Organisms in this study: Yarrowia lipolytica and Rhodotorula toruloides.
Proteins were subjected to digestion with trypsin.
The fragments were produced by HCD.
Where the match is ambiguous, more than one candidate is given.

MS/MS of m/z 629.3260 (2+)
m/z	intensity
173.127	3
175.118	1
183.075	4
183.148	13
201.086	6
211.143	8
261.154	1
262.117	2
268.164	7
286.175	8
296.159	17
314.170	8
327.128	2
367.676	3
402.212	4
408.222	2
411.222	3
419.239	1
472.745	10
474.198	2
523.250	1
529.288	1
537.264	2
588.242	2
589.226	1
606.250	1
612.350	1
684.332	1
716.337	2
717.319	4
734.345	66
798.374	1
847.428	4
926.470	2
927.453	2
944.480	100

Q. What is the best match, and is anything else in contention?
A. (+42.01)-ASIPIPNDFNK
Chance of being right: 99%
Other candidates: none close

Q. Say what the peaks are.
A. 944.48 y8; 734.35 y6; 296.16 b3-H2O; 183.15 int IP-CO; 472.75 y8++; 211.14 int IP; 314.17 b3; 286.18 a3; 201.09 b2; 183.08 b2-H2O; 847.43 y7; 717.32 y6-NH3; 367.68 y6++; 411.22 b4; 927.45 y8-NH3; 926.47 y8-H2O; 716.34 y6-H2O; 327.13 int PND; 588.24 int PNDFN; 262.12 int FN; 408.22 y3; 474.20 int PNDF; 537.26 int PIPND; 523.25 y4; 684.33 int PIPNDF; 529.29 y9++; 261.15 y2

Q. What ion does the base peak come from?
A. Ion: y8. m/z: 944.480. Corresponds to the last 8 residues (PIPNDFNK), charge 1+.

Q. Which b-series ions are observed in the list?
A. b2, b3 and b4.

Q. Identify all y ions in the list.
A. y2, y3, y4, y6, y7, y8 and y9.